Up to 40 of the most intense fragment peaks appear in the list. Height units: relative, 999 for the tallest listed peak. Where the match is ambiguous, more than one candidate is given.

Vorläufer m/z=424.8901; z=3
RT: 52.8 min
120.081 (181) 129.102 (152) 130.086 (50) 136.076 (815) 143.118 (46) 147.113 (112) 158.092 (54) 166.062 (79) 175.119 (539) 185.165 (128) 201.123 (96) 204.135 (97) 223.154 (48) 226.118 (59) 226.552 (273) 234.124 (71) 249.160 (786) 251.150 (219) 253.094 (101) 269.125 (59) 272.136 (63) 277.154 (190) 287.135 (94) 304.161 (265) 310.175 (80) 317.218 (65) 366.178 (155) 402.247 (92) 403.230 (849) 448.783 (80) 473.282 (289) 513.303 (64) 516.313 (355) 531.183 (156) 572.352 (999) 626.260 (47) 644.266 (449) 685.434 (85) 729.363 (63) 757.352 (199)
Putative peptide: IHDYDLLVER
ID confidence: very high
Runners-up: none close
Calculated monoisotopic mass: 1271.6510 Da | Precursor mass error: -2.0 ppm | Protein: Asparagine--tRNA ligase (asnS, A0ABX5QS12) | Protein positions: 363-372
Peak annotations: y1 = 175.119, y2 = 304.161, y3 = 403.230, y4 = 516.313, b2 = 251.150, b3 = 366.178, b5 = 644.266, b6 = 757.352, y1-NH3 = 158.092, y2-NH3 = 287.135, b5-H2O = 626.260, a2 = 223.154, HD internal = 253.094, HDYD internal = 531.183, Y immonium = 136.076

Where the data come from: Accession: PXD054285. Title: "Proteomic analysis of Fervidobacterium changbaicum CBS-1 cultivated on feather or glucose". The sample was taken from Fervidobacterium changbaicum. Sample details: strain: CBS-1; genome: CP026721. Digestion protease: trypsin. MS instrument: Orbitrap Exploris 480.